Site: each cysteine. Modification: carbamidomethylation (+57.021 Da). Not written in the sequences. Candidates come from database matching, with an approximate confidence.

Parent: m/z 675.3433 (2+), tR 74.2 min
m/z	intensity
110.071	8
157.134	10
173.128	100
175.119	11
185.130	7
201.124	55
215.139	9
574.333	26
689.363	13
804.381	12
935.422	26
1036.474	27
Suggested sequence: SLLTMDDAQLSR
Conf.: almost certain, 99%
Modifications: none
Elemental formula: C55H96N16O21S
Theoretical neutral mass: 1348.6657 Da
Error: +4.7 ppm
Share of listed intensity explained: 92%
Bonds covered: 7 of 11
Annotation: 173.13 = a2 | 175.12 = y1 | 201.12 = b2 | 215.14 = internal LT | 574.33 = y5 | 689.36 = y6 | 804.38 = y7 | 935.42 = y8 | 1036.47 = y9

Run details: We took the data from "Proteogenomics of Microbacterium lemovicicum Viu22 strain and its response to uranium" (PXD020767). In terms of species, the sample is from Microbacterium sp. LEw-1055. Conditions of this sample: strain: Viu22. Proteolysis: trypsin. Data acquired on Q Exactive HF.